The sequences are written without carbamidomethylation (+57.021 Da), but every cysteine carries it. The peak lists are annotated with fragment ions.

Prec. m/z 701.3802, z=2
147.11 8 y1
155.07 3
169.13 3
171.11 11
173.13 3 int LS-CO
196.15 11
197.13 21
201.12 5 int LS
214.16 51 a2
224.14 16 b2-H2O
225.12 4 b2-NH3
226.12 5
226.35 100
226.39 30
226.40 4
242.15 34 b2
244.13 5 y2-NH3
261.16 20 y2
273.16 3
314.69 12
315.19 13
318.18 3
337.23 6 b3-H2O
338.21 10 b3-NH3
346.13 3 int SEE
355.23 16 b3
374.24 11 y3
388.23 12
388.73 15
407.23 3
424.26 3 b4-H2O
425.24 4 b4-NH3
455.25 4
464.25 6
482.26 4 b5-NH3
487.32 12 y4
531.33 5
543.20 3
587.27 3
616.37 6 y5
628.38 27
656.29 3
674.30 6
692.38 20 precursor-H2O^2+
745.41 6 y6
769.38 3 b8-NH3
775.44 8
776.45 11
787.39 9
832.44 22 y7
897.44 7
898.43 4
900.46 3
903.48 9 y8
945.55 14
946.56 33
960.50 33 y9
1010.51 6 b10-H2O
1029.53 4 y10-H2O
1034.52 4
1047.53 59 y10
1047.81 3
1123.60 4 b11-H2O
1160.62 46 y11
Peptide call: QLLSGASEELLNK
Conf.: 99%
Next best: none close
Theoretical neutral mass: 1400.7511 Da | Protein's organism: Homo sapiens | Precursor neutral mass: 1400.746 Da | Specificity: one end was not made by the enzyme

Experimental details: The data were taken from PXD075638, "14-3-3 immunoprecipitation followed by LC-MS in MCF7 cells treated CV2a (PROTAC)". This sample is of Homo sapiens origin. Experimental condition: strain: MCF7; material: cells; extract: pan-14-3-3 immunoprecipitation. The sample was digested using trypsin. Acquisition details: instrument Orbitrap Exploris 480, fragmentation HCD.